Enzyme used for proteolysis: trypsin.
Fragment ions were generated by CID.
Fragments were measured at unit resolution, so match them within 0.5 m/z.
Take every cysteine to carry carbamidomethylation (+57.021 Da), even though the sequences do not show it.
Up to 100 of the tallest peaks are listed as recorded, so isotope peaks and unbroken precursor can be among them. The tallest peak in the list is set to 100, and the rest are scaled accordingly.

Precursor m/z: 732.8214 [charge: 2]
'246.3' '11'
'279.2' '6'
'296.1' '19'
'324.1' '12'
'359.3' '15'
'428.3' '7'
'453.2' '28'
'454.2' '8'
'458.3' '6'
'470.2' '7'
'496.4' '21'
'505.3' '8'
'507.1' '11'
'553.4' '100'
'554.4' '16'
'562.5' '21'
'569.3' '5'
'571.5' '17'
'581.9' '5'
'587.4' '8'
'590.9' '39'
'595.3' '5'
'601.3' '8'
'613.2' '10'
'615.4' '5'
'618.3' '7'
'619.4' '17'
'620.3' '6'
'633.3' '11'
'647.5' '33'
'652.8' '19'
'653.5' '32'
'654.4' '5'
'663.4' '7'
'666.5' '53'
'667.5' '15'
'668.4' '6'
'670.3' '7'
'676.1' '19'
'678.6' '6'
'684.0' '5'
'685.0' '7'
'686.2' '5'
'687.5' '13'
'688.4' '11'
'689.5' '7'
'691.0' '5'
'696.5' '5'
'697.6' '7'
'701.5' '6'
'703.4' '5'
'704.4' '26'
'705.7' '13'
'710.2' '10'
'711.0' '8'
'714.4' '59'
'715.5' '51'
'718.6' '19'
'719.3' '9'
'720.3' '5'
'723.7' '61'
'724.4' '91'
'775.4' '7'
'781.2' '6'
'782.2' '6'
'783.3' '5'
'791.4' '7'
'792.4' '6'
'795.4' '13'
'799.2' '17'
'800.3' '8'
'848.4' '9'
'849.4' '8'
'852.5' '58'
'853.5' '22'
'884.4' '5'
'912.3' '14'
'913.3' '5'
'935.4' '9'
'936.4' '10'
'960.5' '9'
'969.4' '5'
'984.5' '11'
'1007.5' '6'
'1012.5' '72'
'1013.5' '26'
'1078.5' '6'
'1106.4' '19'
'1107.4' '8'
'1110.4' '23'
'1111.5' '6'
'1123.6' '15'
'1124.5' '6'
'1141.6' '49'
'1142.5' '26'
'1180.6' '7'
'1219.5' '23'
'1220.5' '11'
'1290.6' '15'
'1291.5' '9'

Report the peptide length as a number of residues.
Residue count: 12.

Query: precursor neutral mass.
The m/z less the proton mass (1.00728), all multiplied by 2, is 1463.628 Da.

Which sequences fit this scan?
CYECGEIGHIAR [0.99]

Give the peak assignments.
246.3: y2, 296.1: a2, 324.1: b2, 359.3: y3, 453.2: b3, 454.2: b3 iso1, 496.4: y4, 507.1: y9 2+, 553.4: y5, 554.4: y5 iso1, 571.5: y10 2+, 595.3: b4-H2O, 613.2: b4, 652.8: y11 2+, 666.5: y6, 667.5: y6 iso1, 670.3: b5, 723.7: p-H2O 2+, 781.2: b6-H2O, 795.4: y7, 799.2: b6, 800.3: b6 iso1, 852.5: y8, 853.5: y8 iso1, 884.4: a7, 912.3: b7, 913.3: b7 iso1, 969.4: b8, 1012.5: y9, 1013.5: y9 iso1, 1078.5: a9, 1106.4: b9, 1107.4: b9 iso1, 1123.6: y10-H2O, 1141.6: y10, 1142.5: y10 iso1, 1219.5: b10, 1220.5: b10 iso1, 1290.6: b11, 1291.5: b11 iso1

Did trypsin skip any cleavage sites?
No site was missed.